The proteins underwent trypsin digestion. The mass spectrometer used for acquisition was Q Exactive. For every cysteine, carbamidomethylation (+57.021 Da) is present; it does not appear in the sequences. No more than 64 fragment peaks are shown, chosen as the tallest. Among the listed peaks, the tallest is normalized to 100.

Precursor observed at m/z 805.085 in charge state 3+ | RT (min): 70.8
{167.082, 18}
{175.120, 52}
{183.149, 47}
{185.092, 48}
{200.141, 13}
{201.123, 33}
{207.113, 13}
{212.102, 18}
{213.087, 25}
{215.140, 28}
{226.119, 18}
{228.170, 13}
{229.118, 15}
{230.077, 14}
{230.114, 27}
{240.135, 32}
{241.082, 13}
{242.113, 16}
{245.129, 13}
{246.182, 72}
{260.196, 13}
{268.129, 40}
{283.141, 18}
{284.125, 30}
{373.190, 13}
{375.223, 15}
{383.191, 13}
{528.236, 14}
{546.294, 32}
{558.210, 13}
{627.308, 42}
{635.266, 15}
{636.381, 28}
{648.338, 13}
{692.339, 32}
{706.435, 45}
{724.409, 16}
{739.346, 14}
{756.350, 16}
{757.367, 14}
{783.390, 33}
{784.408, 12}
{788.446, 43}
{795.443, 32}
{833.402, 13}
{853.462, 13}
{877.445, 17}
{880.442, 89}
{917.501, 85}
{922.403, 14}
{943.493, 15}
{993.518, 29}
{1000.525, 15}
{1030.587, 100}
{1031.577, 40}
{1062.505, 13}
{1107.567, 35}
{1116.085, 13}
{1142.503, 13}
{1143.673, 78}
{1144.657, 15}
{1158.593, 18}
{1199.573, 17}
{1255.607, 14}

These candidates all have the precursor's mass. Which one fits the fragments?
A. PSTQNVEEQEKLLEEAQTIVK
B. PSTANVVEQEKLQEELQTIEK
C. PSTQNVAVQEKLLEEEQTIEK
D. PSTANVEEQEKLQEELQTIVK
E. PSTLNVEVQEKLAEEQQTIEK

Answer: A
Tally of matched b and y ions: 15 for A, 2 for B, 6 for C, 3 for D and 2 for E.

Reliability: 0.99
Assignments:
1030.59,y9
917.50,y8
1143.67,y10
246.18,y2
185.09,b2
788.45,y7
627.31,b6
268.13,b3-H2O
692.34,b12^2
636.38,y11^2
167.08,b2-H2O
1158.59,y20^2
756.35,b7
1000.53,y17^2
943.49,y16^2
528.24,b5
1142.50,b10
228.17,y2-H2O